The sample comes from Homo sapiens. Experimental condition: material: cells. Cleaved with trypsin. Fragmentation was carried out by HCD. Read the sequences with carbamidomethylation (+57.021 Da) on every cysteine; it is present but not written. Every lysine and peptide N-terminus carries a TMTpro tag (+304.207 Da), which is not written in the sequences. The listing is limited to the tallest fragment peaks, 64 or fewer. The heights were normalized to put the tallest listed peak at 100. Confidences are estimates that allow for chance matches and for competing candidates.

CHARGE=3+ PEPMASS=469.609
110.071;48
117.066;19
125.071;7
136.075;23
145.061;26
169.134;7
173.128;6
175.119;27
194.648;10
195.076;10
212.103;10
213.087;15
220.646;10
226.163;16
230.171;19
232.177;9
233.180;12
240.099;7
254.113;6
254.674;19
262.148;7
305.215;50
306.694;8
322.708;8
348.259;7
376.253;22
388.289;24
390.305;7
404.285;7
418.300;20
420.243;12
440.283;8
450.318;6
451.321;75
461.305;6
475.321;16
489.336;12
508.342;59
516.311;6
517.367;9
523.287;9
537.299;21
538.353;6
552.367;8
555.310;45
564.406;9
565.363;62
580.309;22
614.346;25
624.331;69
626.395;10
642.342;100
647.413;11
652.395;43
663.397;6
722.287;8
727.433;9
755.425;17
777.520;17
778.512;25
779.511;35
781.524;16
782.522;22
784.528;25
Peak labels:
451.321 → y(1)
226.163 → y(1)^2
508.342 → y(2)
254.674 → y(2)^2
565.363 → y(3)
652.395 → y(4)
555.310 → b(2)
642.342 → b(3)
755.425 → b(4)
537.299 → b(2)-H2O
624.331 → b(3)-H2O
440.283 → a(1)
614.346 → a(3)
727.433 → a(4)
117.066 → int(SG-CO)
145.061 → int(SG)
136.075 → immonium Y
305.215 → intact tag
Candidate peptides:
1) YSSLSGGK - almost certain, 98%
Chemical formula: C50[13C]14H105N11[15N]4O19; Theoretical neutral mass: 1405.8062 Da; Cleavages seen: 6 of 7; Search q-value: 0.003; From protein: Pleckstrin homology-like domain family B member 2 (PHLDB2, Q86SQ0); Position in protein: 811-818; Organism: Homo sapiens